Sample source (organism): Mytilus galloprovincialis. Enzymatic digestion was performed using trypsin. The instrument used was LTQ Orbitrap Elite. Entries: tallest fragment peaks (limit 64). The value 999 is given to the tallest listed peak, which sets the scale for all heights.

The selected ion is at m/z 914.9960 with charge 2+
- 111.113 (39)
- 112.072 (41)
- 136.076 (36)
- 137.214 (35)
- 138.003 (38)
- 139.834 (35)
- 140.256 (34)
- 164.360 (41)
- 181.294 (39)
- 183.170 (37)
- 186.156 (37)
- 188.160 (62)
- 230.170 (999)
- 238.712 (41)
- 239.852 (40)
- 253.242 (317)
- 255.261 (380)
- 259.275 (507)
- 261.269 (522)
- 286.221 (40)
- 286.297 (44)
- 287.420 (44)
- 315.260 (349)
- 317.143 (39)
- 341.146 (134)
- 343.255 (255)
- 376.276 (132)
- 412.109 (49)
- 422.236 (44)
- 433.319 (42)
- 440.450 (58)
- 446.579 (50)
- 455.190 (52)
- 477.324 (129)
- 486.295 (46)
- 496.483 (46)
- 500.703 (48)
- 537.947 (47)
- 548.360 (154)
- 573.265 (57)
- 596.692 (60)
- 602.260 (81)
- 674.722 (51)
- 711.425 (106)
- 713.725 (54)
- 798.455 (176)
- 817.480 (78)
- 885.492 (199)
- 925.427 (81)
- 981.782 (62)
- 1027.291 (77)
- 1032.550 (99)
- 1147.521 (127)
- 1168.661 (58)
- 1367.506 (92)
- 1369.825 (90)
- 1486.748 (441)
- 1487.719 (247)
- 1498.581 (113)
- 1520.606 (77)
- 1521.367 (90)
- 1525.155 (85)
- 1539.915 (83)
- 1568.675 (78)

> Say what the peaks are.
mz,ion
376.276,y1 +K(tmt)
477.324,y2 +T
548.360,y3 +A
711.425,y4 +Y
798.455,y5 +S
885.492,y6 +S
1032.550,y7 +F
1486.748,y11
343.255,b1 +(tmt)-I
315.260,a1
341.146,internal PQD
455.190,internal PQDN
602.260,internal PQDNF
136.076,Imm-Y
230.170,intact tag

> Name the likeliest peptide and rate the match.
1. (tmt)-IPQDNFSSYATK(tmt) - 99%